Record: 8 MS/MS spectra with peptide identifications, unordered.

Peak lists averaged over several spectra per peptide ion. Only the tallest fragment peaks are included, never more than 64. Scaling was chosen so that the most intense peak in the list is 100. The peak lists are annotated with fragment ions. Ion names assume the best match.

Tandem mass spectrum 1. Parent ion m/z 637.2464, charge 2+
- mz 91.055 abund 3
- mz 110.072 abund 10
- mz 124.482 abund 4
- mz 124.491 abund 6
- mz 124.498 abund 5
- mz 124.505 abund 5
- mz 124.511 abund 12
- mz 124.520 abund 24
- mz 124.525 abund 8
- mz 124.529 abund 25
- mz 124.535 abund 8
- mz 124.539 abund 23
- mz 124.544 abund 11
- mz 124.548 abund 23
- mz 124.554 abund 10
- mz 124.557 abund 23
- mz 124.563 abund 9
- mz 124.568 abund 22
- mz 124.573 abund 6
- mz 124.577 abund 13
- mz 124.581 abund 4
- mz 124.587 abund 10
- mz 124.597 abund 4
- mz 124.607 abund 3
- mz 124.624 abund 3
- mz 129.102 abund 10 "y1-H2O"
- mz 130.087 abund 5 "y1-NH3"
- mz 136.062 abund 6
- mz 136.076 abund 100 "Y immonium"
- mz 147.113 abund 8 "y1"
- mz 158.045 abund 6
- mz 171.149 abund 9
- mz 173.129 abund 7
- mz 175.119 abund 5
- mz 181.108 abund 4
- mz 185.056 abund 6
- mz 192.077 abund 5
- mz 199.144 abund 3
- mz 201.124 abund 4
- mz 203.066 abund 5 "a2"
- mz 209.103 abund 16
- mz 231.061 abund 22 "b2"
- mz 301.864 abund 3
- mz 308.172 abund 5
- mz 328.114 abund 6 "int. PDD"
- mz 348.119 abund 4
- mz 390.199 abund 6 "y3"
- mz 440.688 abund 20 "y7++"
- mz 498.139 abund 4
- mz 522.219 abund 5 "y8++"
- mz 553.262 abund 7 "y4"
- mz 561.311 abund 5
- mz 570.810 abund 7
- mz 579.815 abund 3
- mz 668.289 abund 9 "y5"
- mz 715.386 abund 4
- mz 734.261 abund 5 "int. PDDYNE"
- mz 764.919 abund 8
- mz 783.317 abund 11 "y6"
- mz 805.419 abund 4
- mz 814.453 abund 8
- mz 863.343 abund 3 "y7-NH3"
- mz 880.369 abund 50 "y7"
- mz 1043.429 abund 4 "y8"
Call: N(deam)DYPDDYNEK
Probability: 99%

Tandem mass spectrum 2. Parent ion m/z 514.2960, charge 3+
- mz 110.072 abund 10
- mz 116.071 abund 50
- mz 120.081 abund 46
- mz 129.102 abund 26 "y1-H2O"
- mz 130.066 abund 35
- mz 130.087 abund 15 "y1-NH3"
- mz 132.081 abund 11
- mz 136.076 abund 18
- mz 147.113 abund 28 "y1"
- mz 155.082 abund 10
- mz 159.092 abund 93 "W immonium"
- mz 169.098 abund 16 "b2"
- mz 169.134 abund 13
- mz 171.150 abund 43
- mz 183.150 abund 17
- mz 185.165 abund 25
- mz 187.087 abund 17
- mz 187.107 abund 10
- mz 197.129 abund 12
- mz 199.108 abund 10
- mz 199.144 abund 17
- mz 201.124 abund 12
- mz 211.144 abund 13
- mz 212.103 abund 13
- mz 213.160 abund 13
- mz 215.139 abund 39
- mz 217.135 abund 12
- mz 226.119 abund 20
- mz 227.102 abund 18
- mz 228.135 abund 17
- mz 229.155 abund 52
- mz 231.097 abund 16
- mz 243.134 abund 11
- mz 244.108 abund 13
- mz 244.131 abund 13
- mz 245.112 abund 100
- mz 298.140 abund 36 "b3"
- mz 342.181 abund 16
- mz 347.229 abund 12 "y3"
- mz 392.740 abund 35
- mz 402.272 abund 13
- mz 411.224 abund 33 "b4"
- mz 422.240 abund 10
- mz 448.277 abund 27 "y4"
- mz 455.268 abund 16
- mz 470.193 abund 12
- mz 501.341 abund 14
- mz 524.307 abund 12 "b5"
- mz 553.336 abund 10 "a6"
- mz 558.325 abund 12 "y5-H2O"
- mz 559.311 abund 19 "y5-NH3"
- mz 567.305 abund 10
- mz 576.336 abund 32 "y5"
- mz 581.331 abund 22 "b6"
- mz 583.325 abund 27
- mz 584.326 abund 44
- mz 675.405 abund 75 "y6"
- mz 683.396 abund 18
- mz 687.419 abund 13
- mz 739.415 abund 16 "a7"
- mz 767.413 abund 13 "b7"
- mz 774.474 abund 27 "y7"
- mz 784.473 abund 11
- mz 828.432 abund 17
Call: PAELLGWVVQTSLK
Probability: 99%

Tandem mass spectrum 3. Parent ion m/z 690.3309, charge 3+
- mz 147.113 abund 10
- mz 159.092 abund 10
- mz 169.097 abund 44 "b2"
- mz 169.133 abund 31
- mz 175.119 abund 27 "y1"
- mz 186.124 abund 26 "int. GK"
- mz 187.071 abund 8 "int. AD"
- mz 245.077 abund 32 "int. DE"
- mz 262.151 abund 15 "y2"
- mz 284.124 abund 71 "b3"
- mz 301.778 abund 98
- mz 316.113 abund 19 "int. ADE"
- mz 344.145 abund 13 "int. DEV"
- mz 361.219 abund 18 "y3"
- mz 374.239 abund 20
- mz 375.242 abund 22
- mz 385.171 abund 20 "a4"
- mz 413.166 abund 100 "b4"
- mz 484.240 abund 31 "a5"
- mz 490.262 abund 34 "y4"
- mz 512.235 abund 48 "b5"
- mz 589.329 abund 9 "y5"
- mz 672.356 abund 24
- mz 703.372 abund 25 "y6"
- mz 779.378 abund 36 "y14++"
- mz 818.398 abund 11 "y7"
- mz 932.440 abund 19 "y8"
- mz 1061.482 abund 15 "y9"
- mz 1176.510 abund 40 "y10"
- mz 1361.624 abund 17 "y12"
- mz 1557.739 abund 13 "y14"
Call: PADEVPVGKDENDNVEVSR
Probability: 99%

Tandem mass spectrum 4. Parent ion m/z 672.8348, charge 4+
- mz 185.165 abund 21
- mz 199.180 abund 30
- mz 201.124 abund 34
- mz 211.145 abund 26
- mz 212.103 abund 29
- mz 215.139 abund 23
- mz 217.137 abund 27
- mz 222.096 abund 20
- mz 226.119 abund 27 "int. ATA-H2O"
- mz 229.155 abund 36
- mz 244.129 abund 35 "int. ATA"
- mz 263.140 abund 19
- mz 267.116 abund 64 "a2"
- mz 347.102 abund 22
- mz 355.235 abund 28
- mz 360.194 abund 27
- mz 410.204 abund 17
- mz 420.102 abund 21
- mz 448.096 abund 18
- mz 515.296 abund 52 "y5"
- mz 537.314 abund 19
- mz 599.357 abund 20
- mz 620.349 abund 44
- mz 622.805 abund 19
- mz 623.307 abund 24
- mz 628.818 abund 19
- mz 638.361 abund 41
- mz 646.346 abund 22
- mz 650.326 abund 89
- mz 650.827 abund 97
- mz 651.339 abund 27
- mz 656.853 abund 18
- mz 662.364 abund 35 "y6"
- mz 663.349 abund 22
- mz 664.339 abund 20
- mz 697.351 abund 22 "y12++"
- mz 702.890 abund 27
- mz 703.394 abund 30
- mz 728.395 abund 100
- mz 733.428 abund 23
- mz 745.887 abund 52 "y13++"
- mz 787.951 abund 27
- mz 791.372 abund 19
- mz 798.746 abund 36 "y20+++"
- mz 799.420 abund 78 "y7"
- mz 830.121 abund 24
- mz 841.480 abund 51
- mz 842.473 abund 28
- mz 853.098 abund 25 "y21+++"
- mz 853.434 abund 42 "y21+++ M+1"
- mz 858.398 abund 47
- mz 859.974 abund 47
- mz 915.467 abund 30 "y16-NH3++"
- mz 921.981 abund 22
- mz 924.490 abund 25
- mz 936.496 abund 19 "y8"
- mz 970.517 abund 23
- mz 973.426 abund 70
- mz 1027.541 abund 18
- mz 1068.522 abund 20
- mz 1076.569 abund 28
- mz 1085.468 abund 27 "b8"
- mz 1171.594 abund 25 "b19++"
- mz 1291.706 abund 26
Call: MYDYIRNELPNLVMHHFPATAR
Probability: 90%

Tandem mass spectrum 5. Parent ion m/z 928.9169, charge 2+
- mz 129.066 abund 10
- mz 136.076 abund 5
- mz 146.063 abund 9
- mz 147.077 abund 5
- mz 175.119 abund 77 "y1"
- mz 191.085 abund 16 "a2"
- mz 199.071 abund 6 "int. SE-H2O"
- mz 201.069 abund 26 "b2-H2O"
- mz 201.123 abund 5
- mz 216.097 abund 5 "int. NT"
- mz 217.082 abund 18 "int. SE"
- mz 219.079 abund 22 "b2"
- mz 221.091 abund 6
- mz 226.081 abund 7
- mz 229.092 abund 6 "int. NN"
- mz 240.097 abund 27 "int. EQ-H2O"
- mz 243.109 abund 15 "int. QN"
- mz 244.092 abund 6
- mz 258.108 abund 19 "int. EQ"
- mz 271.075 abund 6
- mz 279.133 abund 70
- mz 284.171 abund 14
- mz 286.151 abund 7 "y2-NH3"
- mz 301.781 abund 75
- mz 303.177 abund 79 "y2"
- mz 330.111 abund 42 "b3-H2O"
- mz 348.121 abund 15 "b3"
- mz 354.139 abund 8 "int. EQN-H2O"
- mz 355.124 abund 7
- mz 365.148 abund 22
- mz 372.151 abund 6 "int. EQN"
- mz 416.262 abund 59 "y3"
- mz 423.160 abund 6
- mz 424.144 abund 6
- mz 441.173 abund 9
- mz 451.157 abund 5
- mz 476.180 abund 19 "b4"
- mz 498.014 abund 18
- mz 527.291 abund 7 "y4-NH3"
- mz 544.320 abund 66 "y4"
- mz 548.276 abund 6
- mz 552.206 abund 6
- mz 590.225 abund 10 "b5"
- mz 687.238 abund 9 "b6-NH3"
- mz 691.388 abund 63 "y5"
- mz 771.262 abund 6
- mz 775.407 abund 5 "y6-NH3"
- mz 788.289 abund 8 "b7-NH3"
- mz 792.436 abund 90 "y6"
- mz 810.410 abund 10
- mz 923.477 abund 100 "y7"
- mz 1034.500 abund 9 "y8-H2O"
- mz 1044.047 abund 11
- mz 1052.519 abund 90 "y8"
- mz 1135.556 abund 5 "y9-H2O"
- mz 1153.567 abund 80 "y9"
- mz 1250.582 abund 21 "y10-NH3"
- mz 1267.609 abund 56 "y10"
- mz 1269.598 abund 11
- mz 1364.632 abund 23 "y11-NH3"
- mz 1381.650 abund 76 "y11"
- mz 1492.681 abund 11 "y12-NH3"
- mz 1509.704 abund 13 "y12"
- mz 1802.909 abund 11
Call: MSEQNNTEMTFQIQR
Probability: 99%

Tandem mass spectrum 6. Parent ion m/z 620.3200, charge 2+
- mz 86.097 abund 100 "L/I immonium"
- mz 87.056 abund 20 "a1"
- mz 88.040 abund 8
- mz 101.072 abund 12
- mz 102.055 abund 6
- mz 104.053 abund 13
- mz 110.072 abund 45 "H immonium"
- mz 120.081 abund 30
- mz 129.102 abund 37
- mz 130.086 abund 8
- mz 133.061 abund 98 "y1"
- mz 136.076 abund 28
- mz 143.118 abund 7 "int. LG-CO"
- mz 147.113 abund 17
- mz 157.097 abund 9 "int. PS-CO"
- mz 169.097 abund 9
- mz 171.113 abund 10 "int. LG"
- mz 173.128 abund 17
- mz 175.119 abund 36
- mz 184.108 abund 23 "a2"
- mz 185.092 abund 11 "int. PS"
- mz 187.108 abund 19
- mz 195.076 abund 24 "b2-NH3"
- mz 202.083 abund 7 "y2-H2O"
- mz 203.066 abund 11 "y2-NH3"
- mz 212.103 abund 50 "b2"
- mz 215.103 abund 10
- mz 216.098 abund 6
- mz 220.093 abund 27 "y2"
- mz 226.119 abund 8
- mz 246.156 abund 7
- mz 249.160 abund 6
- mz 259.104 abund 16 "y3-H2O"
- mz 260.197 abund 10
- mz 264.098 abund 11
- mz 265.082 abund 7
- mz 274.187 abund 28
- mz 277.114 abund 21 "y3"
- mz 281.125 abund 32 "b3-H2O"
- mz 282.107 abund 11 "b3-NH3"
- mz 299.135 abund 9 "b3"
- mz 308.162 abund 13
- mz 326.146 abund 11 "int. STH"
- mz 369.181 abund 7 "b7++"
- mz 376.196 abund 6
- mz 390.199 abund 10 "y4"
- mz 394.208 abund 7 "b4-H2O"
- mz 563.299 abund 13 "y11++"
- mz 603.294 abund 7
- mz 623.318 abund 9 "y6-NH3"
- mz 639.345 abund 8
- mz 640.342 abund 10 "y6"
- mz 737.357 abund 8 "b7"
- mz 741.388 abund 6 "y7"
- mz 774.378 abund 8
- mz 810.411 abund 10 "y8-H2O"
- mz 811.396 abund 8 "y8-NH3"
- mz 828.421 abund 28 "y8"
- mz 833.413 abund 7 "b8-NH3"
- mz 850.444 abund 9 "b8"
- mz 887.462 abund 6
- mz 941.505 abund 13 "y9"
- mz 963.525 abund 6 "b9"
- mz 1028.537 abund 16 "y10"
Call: NPSISTHLLGSN
Probability: 99%

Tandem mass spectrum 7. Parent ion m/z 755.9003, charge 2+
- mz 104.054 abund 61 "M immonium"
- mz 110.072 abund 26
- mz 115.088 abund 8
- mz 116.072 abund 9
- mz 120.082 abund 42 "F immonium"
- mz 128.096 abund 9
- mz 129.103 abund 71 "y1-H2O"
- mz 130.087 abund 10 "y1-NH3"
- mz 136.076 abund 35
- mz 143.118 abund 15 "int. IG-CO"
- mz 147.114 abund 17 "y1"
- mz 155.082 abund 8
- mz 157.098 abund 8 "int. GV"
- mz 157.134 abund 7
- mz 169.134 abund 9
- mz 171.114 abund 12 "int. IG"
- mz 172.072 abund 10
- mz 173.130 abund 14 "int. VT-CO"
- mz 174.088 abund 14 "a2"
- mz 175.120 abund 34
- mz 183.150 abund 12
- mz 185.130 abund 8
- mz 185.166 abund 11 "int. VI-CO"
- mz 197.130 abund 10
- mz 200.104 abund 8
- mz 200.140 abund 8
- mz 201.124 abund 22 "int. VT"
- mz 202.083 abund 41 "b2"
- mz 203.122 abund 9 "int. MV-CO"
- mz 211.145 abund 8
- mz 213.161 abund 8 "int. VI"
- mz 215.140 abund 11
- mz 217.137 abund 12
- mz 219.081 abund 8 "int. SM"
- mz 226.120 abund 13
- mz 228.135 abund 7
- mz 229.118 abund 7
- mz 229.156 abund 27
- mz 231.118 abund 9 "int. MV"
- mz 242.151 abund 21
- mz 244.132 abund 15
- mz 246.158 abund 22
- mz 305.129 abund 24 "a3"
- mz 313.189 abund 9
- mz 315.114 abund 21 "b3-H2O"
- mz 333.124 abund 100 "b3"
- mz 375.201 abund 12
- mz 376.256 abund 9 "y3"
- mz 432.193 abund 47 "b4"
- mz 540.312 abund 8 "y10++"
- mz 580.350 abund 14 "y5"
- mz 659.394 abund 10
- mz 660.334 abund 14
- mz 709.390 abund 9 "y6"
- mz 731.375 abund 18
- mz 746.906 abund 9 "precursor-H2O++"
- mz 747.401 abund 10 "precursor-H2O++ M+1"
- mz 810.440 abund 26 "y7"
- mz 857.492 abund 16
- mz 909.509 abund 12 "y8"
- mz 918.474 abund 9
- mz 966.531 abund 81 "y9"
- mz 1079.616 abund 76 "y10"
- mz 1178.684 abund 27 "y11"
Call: NSMVIGVTEGFTKK
Probability: 99%

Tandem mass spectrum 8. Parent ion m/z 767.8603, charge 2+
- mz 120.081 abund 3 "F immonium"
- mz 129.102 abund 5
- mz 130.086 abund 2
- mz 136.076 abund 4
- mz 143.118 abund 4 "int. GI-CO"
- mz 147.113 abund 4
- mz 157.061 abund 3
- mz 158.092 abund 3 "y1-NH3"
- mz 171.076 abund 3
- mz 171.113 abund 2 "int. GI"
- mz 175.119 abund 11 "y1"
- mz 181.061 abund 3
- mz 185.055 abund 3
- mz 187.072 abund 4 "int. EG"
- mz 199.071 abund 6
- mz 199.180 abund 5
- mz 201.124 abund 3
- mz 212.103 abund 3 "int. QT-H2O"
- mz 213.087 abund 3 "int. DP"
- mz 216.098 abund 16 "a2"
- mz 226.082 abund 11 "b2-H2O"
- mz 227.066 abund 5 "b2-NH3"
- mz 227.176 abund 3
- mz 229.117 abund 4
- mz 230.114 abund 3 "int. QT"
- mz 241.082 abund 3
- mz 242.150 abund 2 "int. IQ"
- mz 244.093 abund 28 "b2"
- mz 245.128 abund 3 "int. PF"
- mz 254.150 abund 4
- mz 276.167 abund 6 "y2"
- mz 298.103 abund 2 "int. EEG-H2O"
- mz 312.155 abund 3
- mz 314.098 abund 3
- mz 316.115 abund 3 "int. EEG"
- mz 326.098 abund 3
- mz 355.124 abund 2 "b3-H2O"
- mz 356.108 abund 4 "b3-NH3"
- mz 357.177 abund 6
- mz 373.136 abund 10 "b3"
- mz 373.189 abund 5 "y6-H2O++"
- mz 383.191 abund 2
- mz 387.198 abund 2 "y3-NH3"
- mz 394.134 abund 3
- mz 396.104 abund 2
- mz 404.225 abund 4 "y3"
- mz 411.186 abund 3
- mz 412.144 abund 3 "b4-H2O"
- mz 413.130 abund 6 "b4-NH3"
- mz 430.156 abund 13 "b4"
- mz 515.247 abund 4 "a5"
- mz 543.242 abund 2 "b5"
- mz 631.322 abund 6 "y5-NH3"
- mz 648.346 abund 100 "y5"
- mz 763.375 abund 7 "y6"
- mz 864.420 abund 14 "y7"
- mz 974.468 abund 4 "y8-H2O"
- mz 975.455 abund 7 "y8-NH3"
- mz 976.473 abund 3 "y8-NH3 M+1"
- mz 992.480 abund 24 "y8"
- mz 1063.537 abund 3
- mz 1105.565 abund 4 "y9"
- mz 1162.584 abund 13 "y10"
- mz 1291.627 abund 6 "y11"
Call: NEEGIQTDPFQTR
Probability: 99%

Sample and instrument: Source organism: Escherichia coli. Tandem mass spectra were obtained by HCD.